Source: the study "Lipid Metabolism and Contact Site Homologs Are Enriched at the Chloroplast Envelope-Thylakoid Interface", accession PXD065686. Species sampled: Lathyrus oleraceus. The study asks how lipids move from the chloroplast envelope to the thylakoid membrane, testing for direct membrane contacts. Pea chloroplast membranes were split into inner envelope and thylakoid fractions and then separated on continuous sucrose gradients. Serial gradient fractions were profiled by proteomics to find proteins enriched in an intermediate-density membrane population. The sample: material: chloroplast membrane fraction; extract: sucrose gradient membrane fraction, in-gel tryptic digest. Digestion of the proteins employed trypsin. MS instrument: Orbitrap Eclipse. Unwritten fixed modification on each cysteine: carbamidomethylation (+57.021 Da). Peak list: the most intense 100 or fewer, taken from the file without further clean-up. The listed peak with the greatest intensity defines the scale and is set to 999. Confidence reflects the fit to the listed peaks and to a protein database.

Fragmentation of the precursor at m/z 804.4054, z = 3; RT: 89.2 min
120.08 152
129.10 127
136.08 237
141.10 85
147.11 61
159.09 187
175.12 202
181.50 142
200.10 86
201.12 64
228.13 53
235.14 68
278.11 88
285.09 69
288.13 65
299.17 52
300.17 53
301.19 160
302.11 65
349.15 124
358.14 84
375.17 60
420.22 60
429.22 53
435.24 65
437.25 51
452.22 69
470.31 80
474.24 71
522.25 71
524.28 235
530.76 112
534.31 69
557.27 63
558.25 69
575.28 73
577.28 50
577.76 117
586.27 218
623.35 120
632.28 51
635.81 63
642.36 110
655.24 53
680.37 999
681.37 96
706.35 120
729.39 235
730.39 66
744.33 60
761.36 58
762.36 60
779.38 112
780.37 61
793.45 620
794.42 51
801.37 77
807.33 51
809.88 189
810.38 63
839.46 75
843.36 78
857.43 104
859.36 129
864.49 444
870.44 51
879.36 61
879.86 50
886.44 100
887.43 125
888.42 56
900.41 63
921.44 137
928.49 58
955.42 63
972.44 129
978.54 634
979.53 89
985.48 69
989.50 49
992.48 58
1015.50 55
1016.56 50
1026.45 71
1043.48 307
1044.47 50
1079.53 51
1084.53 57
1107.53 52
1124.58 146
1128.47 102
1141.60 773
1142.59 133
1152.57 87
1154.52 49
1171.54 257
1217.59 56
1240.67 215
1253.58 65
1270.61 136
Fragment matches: {"136.08": "imm Y", "159.09": "imm W", "175.12": "y1", "200.10": "int. AQ", "228.13": "int. QV", "278.11": "int. YN", "299.17": "int. AQV", "302.11": "b2", "349.15": "int. YNA", "420.22": "y3-NH3", "437.25": "y3", "522.25": "b9++", "524.28": "y4", "577.28": "b10-H2O++", "577.76": "b10-NH3++", "586.27": "b10++", "623.35": "y5", "635.81": "b11++", "680.37": "y6", "681.37": "y6 iso1", "744.33": "b6", "793.45": "y7", "801.37": "b14-NH3++", "809.88": "b14++", "810.38": "b14++ iso1", "859.36": "b7", "864.49": "y8", "955.42": "b8-NH3", "972.44": "b8", "978.54": "y9", "1026.45": "b9-NH3", "1043.48": "b9", "1124.58": "y10-NH3", "1141.60": "y10", "1154.52": "b10-NH3", "1171.54": "b10", "1240.67": "y11", "1253.58": "b11-NH3", "1270.61": "b11"}
Proposed sequence: WDGEKQDLAQVYNALGVSYVR
Confidence in the match: near certain
Alternatives: none close
Modifications: none; Precursor mass error: +1.1 ppm; Explained intensity: 61%; From protein: Tetratricopeptide repeat domain-containing protein pyg7 (KIW84_065046, A0A9D5A6Y0); Residues: 219-239; Measured neutral mass: 2410.194 Da; Residues whose order the peaks leave open: W1-D2, G3-Q6, Y19-V20